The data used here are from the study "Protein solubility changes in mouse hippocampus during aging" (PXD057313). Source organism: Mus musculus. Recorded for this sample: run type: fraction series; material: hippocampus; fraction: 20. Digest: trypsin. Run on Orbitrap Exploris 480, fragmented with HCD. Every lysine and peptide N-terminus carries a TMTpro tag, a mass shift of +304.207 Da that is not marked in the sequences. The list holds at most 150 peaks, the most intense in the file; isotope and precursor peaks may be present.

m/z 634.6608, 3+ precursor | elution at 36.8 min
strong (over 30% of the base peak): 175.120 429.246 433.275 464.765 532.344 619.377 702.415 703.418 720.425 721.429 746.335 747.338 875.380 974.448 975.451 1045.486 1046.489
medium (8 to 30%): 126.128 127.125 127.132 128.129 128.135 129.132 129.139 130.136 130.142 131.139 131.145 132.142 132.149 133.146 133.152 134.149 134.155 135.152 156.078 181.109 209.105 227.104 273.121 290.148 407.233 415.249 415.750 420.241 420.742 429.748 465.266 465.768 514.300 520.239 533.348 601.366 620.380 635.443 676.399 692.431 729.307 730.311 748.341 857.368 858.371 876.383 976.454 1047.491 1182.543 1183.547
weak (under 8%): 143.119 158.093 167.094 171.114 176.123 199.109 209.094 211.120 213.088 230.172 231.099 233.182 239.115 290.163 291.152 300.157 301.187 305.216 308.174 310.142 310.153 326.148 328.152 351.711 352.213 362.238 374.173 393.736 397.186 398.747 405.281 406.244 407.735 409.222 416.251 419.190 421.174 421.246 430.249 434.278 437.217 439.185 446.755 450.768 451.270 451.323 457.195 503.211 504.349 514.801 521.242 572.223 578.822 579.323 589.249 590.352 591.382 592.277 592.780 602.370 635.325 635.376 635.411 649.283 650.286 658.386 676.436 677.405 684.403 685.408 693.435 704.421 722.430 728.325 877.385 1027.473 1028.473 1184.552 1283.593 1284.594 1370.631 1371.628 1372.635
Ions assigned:
* 175.12 = y1
* 290.15 = y2
* 419.19 = y3
* 520.24 = y4
* 649.28 = y5
* 746.34 = y6
* 875.38 = y7
* 974.45 = y8
* 1045.49 = y9
* 1182.54 = y10
* 1283.59 = y11
* 1370.63 = y12
* 362.24 = b1
* 433.28 = b2
* 532.34 = b3
* 619.38 = b4
* 720.43 = b5
* 429.25 = b6 2+
* 464.77 = b7 2+
* 514.30 = b8 2+
* 578.82 = b9 2+
* 158.09 = y1-NH3
* 273.12 = y2-NH3
* 503.21 = y4-NH3
* 728.33 = y6-H2O
* 729.31 = y6-NH3
* 857.37 = y7-H2O
* 1027.47 = y9-H2O
* 601.37 = b4-H2O
* 702.42 = b5-H2O
* 420.24 = b6-H2O 2+
* 405.28 = a2
* 504.35 = a3
* 591.38 = a4
* 692.43 = a5
* 143.12 = int AV-CO
* 171.11 = int AV
* 181.11 = int HA-CO
* 199.11 = int EP-CO
* 209.09 = int EP-H2O
* 209.11 = int HA
* 211.12 = int TH-CO
* 213.09 = int ET-H2O
* 227.10 = int EP
* 231.10 = int ET
* 239.12 = int TH
* 300.16 = int AVE
* 308.17 = int HAV
* 310.14 = int PET-H2O
* 310.15 = int THA
* 326.15 = int STH
* 328.15 = int PET
* 397.19 = int STHA
* 409.22 = int THAV
* 437.22 = int HAVE
* 457.20 = int EPET
* 572.22 = int PETED
* 305.22 = whole tag
* 126.13 = tag reporter
* 127.13 = tag reporter
* 127.13 = tag reporter
* 128.13 = tag reporter
* 128.14 = tag reporter
* 129.13 = tag reporter
* 129.14 = tag reporter
* 130.14 = tag reporter
* 130.14 = tag reporter
* 131.14 = tag reporter
* 131.15 = tag reporter
* 132.14 = tag reporter
* 132.15 = tag reporter
* 133.15 = tag reporter
* 133.15 = tag reporter
* 134.15 = tag reporter
* 134.16 = tag reporter
* 135.15 = tag reporter
* 176.12 = y1 M+1
* 291.15 = y2 M+1
* 420.74 = b6-H2O 2+ M+1
* 421.25 = b6-H2O 2+ M+2
* 429.75 = b6 2+ M+1
* 430.25 = b6 2+ M+2
* 434.28 = b2 M+1
* 465.27 = b7 2+ M+1
* 465.77 = b7 2+ M+2
* 514.80 = b8 2+ M+1
* 521.24 = y4 M+1
* 533.35 = b3 M+1
* 579.32 = b9 2+ M+1
* 602.37 = b4-H2O M+1
* 620.38 = b4 M+1
* 650.29 = y5 M+1
* 693.44 = a5 M+1
* 703.42 = b5-H2O M+1
* 704.42 = b5-H2O M+2
* 721.43 = b5 M+1
* 722.43 = b5 M+2
* 730.31 = y6-NH3 M+1
* 747.34 = y6 M+1
* 748.34 = y6 M+2
* 858.37 = y7-H2O M+1
* 876.38 = y7 M+1
* 877.39 = y7 M+2
* 975.45 = y8 M+1
* 976.45 = y8 M+2
* 1028.47 = y9-H2O M+1
* 1046.49 = y9 M+1
* 1047.49 = y9 M+2
* 1183.55 = y10 M+1
* 1184.55 = y10 M+2
Candidates, best first:
1) GAVSTHAVEPETEDR (prob. 99%)
Modified residues: only the fixed ones | Molecular formula: C73[13C]7H129N21[15N]2O30 | Theoretical neutral mass: 1900.9451 Da | Precursor mass error: +8.1 ppm | Explained intensity: 89% | Bond coverage: 14 of 14 | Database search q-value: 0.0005 | Species: Mus musculus | Measured neutral mass: 1900.961 Da | Order taken from the database: none